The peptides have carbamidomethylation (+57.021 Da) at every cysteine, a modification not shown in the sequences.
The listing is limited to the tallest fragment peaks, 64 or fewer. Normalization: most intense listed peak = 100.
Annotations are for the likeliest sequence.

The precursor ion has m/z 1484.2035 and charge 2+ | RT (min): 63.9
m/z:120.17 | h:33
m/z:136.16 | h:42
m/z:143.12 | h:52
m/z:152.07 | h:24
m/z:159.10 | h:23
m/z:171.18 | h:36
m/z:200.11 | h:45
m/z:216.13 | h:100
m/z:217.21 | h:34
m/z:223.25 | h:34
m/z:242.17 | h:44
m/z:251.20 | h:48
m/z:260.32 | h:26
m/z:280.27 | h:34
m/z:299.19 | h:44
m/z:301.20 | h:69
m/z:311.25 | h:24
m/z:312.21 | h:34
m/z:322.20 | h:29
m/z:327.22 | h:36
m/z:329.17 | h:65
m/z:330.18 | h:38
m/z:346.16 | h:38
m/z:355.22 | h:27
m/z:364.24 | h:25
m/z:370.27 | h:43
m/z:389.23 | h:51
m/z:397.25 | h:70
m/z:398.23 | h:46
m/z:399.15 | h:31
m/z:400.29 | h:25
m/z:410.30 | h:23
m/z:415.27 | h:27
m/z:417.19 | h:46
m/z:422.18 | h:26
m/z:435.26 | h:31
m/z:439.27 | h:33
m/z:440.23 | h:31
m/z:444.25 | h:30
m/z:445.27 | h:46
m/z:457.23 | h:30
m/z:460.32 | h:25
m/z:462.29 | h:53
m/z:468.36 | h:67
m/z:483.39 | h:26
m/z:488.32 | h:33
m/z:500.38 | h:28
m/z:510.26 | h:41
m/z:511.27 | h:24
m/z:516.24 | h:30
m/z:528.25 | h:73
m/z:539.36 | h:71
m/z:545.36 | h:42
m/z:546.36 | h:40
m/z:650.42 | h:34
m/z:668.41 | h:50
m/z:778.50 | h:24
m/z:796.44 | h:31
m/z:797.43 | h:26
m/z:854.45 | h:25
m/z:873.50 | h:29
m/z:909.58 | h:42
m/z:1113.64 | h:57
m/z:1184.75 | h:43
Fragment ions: y2+ +IK at 260.32 | y3+ +H at 397.25 | y4+ +A at 468.36 | y5+ +A at 539.36 | y6+ +E at 668.41 | y7+ +Q at 796.44 | y8+ +L at 909.58 | y10+ +GF at 1113.64 | y11+ +A at 1184.75 | b2+ +SA at 159.10 | b3+ +G at 216.13 | b4+ +I at 329.17 | b5+ +Q at 457.23 | b6+ +A at 528.25 | y7-H2O+ at 778.50 | b4-H2O+ at 311.25 | b5-H2O+ at 439.27 | b6-H2O+ at 510.26 | b9-H2O+ at 873.50 | a6+ at 500.38 | imm(F) at 120.17 | imm(Y) at 136.16
Best candidate: SAGIQAFDTVYSDANNEAGFLQEAAHIK
Estimated confidence: 99%
Modified residues: none
Chemical formula: C130H195N35O45
Monoisotopic mass: 2966.4046 Da
Share of listed intensity explained: 40%
Source protein: Citrate lyase subunit beta (citE, P0A9I1)
Observed mass: 2966.392 Da

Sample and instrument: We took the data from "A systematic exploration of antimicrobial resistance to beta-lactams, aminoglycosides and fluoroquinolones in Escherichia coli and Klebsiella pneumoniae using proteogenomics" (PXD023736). The sample is from Escherichia coli. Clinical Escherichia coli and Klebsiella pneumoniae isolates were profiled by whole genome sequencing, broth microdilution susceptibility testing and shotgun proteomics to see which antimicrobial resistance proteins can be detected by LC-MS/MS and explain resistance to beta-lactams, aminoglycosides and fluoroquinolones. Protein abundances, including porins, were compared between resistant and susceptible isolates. Sample conditions: material: cell pellet; medium: Mueller-Hinton II broth; time: overnight culture. Proteolysis: trypsin. Mass spectrometer: Orbitrap Fusion Lumos. Fragmentation method: HCD. The fragment scans are low resolution (about ±0.5 m/z).